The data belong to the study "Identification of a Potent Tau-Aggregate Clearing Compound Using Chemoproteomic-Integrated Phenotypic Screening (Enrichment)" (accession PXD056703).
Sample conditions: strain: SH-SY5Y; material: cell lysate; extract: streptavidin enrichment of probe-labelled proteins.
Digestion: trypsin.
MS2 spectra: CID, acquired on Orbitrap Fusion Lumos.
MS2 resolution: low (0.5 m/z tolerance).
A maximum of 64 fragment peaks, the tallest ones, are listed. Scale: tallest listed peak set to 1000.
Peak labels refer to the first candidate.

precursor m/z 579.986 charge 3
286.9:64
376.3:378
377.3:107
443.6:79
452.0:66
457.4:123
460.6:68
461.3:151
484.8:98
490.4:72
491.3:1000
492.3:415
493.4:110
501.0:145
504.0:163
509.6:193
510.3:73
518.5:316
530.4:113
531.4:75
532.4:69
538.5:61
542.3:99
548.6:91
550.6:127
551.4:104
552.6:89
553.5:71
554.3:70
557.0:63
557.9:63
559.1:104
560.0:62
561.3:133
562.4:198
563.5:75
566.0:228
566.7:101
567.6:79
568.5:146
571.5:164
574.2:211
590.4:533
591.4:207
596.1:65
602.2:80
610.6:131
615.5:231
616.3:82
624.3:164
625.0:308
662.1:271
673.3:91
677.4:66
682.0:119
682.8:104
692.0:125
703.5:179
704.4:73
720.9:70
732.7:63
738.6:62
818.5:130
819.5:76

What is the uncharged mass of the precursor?
The calculation (m/z − 1.00728) × 3 returns 1736.936 Da.

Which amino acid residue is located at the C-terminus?
Lysine, i.e. K.

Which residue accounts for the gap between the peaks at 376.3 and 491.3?
A difference of 115.0 is observed; it matches aspartate (D), residue mass 115.0.

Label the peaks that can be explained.
y1+ 376.3, y1+ isotope 377.3, y2+ 491.3, y2+ isotope 492.3, b7++ 518.5, y3+ 590.4, y3+ isotope 591.4, b9-H2O++ 615.5, b9++ 624.3, b4+ 677.4, b10++ 682.0, y4+ 703.5, y4+ isotope 704.4, y9++ 738.6, y5+ 818.5, y5+ isotope 819.5

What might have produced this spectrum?
FDGK[+229.1629]NEDLVDK[+229.1629]
Probability correct: 99%
Not ruled out: -

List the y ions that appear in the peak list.
y1, y2, y3, y4, y5 and y9.

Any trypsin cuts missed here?
Yes, 1; the enzyme did not cut after K4.

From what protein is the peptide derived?
Ubiquitin thioesterase otulin (OTULIN, Q96BN8), residues 177 to 187.